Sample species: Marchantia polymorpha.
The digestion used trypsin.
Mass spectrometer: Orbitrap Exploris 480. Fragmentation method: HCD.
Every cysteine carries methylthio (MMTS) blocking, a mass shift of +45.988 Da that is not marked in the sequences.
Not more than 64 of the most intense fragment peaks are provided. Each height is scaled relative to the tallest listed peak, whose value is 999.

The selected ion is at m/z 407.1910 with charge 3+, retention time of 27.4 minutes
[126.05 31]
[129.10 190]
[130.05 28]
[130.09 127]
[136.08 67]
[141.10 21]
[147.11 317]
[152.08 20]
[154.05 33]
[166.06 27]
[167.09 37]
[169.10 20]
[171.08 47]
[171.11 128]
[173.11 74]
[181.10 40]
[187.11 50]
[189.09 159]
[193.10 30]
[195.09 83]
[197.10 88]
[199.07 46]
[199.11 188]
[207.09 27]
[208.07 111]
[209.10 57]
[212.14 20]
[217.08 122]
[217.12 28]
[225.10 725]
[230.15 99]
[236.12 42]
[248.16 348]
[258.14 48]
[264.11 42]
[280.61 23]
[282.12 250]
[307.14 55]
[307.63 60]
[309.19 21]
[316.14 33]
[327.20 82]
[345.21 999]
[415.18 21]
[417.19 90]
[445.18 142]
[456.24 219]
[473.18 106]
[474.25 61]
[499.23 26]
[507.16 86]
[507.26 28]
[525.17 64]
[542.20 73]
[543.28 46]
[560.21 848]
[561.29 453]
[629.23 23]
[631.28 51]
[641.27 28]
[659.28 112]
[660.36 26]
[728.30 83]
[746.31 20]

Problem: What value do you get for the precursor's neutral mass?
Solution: In daltons, 1218.551, from (m/z − 1.00728) × 3.

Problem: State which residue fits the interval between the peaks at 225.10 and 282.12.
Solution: Observed difference: 57.02. Matching residue: glycine (G). Residue mass: 57.02.

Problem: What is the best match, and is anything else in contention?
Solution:
* SHGYDVSEPTK, confident

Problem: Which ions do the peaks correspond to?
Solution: y3 at 345.21, b5 at 560.21, b2 at 225.10, y5 at 561.29, y2 at 248.16, y1 at 147.11, b3 at 282.12, y4-H2O at 456.24, y1-H2O at 129.10, int PT at 199.11, int SE-CO at 189.09, b4 at 445.18, int PT-CO at 171.11, y1-NH3 at 130.09, int SE at 217.08, b6 at 659.28, int HGYD at 473.18, y2-H2O at 230.15, a4 at 417.19, a2 at 197.10, b7-H2O at 728.30, int HG at 195.09, y3-H2O at 327.20, y3^2 at 173.11, b5-H2O at 542.20, immonium Y at 136.08, y4 at 474.25, a6 at 631.28, int VS at 187.11, y5-H2O at 543.28, int SE-H2O at 199.07, b3-H2O at 264.11, int PT-H2O at 181.10, int HG-CO at 167.09, b6-H2O at 641.27, b2-H2O at 207.09, y6 at 660.36, b5^2 at 280.61, int SEPT at 415.18, int VS-H2O at 169.10, b7 at 746.31

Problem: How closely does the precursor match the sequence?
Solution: theoretical_mz=407.1912; error=-0.4 ppm.